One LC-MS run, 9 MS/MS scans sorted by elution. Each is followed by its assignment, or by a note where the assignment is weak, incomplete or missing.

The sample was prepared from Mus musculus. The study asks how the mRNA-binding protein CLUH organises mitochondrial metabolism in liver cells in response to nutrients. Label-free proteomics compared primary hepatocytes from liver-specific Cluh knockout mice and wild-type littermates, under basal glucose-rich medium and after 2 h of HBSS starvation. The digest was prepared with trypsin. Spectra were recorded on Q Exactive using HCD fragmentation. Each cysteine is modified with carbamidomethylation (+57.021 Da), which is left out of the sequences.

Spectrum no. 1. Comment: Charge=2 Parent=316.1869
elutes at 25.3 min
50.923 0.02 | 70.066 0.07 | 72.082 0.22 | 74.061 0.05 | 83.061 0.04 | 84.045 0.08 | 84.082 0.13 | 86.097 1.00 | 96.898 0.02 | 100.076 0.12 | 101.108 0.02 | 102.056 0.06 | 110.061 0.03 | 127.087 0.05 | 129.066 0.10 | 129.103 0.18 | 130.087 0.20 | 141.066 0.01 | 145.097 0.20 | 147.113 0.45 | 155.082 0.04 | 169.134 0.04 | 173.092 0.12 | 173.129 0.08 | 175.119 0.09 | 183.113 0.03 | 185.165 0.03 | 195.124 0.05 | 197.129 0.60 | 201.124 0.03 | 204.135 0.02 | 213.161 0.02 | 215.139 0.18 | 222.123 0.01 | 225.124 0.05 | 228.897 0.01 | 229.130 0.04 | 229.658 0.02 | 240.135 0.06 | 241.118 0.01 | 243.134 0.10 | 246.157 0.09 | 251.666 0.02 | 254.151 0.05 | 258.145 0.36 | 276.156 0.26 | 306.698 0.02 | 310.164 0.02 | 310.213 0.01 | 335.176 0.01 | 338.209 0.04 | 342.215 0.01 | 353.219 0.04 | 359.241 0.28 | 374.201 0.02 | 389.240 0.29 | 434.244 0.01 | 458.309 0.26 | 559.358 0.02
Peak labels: nothing assigned
Top candidate: none found
Observed mass: 630.359 Da

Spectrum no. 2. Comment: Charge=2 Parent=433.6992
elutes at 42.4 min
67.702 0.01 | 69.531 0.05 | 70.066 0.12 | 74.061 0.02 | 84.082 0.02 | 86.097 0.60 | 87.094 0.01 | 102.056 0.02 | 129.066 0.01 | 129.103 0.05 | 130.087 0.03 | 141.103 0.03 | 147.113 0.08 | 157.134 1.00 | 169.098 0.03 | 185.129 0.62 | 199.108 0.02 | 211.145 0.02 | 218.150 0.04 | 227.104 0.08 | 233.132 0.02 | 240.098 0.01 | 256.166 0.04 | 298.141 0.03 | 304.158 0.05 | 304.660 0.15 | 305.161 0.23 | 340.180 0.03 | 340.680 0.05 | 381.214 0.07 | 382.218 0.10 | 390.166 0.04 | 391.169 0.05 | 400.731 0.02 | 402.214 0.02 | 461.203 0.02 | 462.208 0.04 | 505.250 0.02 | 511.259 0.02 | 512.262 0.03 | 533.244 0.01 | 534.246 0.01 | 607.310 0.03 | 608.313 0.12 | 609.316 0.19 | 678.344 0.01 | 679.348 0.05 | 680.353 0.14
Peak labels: y1 = 147.113; y4 = 511.259; b2 = 227.104; y1-H2O = 129.103; y1-NH3 = 130.087; a1 = 102.056; a2 = 199.108; imm(P) = 70.066; imm(K-NH3) = 84.082
Top candidate: EPENYSK
Posterior probability: 35%
Alternatives: none found
Observed mass: 865.384 Da

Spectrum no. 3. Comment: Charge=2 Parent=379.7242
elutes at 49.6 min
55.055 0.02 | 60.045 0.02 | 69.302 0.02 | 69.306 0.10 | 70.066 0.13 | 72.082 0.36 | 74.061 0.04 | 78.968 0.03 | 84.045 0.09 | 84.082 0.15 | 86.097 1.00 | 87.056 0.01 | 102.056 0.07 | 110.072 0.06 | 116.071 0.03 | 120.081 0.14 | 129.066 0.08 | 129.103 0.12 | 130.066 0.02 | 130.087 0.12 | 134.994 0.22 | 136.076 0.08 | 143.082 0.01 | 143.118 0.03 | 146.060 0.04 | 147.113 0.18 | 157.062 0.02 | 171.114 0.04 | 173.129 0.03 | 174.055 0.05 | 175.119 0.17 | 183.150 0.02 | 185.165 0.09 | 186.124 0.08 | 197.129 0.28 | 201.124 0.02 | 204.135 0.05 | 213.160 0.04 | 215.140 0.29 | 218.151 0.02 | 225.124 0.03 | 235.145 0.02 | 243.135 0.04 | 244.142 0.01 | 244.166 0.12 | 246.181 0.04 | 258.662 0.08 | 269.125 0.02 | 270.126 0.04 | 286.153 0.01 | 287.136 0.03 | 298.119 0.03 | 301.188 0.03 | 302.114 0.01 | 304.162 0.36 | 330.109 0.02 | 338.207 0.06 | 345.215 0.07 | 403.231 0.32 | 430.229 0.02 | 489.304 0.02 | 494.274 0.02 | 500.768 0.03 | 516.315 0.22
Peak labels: nothing assigned
Top candidate: none found
Observed mass: 757.434 Da

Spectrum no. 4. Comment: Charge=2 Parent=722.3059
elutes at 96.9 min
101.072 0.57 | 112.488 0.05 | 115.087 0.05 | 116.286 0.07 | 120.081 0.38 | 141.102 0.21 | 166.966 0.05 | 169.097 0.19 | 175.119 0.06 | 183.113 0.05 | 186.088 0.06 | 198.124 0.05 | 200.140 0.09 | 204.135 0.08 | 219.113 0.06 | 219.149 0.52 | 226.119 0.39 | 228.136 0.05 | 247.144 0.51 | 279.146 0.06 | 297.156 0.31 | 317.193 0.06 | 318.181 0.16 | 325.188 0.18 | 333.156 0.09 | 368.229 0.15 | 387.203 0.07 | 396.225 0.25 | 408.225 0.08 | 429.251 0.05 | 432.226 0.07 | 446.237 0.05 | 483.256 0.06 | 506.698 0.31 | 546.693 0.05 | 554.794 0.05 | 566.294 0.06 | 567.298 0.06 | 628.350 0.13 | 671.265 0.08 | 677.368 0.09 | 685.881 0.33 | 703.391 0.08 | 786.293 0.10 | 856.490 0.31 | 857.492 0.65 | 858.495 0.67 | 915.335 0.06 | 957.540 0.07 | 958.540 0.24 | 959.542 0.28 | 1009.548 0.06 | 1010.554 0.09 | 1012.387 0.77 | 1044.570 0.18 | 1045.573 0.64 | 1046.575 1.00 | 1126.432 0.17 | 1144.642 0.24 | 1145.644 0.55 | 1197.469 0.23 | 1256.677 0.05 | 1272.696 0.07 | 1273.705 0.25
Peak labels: nothing assigned
Top candidate: no reliable match
Observed mass: 1442.597 Da

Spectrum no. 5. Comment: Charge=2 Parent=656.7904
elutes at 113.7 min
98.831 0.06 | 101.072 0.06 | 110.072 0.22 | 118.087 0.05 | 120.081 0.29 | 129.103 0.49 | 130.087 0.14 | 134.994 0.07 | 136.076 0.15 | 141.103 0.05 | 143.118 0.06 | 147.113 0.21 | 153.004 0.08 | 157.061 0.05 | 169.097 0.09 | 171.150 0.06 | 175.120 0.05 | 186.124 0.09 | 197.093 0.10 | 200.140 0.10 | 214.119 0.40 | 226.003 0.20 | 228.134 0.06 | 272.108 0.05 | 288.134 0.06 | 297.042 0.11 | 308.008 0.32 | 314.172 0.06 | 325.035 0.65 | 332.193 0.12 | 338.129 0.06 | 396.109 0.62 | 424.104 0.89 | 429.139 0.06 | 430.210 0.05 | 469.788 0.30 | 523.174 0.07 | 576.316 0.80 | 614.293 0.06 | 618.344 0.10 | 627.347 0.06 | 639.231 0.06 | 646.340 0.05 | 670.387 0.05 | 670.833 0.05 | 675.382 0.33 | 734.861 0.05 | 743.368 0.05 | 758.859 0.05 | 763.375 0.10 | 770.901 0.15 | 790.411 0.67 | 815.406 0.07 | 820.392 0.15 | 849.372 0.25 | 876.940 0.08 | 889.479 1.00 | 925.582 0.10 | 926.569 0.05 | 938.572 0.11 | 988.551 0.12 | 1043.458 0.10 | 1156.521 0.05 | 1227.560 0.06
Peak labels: nothing assigned
Top candidate: no reliable match
Observed mass: 1311.566 Da

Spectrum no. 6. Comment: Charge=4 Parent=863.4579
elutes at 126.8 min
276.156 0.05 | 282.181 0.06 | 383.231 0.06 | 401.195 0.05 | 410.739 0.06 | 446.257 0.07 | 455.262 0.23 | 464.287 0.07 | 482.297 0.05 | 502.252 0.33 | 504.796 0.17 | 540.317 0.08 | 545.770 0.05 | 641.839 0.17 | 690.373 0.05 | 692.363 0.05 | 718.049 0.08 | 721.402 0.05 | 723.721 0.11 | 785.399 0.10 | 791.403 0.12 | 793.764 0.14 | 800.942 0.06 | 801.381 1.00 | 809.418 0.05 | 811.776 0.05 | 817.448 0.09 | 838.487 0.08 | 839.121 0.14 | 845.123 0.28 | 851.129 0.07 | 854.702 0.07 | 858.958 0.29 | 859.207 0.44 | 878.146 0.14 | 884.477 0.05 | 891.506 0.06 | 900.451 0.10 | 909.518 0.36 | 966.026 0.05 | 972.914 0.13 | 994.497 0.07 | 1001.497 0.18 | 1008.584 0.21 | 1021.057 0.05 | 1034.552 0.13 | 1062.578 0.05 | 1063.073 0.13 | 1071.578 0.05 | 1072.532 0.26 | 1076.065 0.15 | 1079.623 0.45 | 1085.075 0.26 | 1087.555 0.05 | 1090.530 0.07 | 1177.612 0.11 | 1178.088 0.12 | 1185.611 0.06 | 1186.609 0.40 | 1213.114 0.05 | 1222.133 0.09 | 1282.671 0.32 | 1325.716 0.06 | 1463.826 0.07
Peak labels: y2 = 276.156; b8 = 838.487; b9 = 909.518; b9(2+) = 455.262; b10 = 1008.584; b10(2+) = 504.796; b11 = 1079.623; b11(2+) = 540.317; b15 = 1463.826; b16(2+) = 800.942; b20(2+) = 966.026; b21(2+) = 1034.552; b22(2+) = 1085.075; b22(3+) = 723.721; b24(3+) = 793.764; b25(3+) = 817.448; b26(3+) = 851.129; b27(2+) = 1325.716; y24-NH3(2+) = 1213.114; b7-H2O = 721.402; b8-H2O(2+) = 410.739; b9-H2O = 891.506; b9-H2O(2+) = 446.257; b22-H2O(2+) = 1076.065; p-NH3(4+) = 858.958; PIA internal = 282.181; TPIA internal = 383.231; PIATV internal = 482.297; p-NH3(4+) iso1 = 859.207
Top candidate: EPVRVSAVAVAPTSVHSSVGHTPIATVPAMPQEK picked at isotope +1
Posterior probability: 90%
Alternatives: none found
Calculated mass: 3448.8137 Da
Observed mass: 3449.802 Da (M+1 peak)

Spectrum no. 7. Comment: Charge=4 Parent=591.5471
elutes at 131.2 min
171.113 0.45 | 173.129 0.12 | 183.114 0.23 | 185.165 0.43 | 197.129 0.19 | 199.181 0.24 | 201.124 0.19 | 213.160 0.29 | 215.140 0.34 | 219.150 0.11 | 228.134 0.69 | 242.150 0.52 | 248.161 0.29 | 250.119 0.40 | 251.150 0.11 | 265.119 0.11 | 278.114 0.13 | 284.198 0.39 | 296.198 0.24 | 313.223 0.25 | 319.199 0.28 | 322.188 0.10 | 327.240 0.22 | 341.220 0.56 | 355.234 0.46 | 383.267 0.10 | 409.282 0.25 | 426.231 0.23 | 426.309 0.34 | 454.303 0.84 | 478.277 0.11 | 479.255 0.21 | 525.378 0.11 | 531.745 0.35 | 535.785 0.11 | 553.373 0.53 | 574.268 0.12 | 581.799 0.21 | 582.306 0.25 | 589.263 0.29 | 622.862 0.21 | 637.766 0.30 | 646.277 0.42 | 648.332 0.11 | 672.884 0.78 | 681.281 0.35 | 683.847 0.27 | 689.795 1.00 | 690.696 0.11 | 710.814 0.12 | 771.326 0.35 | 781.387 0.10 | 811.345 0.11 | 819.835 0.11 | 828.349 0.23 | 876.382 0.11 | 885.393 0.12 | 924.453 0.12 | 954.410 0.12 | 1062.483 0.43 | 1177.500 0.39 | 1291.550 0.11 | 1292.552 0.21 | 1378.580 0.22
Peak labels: nothing assigned
Top candidate: none found
Observed mass: 2362.159 Da

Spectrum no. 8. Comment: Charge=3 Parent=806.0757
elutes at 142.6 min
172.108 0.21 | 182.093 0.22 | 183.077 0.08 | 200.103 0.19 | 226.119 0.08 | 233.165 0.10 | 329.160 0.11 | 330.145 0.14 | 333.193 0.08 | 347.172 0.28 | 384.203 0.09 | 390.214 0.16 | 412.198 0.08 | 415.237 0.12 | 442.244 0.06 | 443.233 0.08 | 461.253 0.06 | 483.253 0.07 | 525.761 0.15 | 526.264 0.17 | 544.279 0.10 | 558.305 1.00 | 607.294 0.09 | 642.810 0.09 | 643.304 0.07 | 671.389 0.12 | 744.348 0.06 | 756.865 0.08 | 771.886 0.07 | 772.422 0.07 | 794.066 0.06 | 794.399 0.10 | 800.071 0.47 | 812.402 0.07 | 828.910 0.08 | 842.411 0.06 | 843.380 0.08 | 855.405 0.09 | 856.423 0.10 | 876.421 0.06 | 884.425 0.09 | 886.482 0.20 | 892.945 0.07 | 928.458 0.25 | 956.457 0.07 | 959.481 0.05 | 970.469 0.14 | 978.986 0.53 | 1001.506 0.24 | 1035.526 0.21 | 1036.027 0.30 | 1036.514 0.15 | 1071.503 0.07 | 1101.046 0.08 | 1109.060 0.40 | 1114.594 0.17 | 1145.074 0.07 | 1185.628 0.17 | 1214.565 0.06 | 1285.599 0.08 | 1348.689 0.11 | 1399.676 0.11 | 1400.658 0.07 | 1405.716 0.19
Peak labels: nothing assigned
Top candidate: unassigned
Observed mass: 2415.205 Da

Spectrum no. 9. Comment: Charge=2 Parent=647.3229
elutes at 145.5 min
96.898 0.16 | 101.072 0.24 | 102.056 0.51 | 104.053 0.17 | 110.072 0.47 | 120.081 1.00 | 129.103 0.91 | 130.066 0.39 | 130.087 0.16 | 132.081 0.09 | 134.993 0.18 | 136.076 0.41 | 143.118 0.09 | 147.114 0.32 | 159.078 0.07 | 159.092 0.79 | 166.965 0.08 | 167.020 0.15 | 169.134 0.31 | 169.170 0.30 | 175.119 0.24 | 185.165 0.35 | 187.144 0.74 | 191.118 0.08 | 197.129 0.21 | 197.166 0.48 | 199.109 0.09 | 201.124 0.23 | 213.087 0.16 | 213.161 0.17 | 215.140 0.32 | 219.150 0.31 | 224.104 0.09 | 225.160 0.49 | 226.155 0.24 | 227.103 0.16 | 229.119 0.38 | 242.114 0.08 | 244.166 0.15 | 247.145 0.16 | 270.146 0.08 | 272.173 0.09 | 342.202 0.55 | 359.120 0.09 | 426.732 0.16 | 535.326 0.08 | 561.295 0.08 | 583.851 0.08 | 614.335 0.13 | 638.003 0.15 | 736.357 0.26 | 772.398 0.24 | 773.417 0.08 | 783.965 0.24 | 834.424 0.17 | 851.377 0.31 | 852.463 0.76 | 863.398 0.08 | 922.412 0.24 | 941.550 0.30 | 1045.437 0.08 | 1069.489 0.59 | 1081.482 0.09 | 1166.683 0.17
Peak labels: nothing assigned
Top candidate: no peptide assigned
Observed mass: 1292.631 Da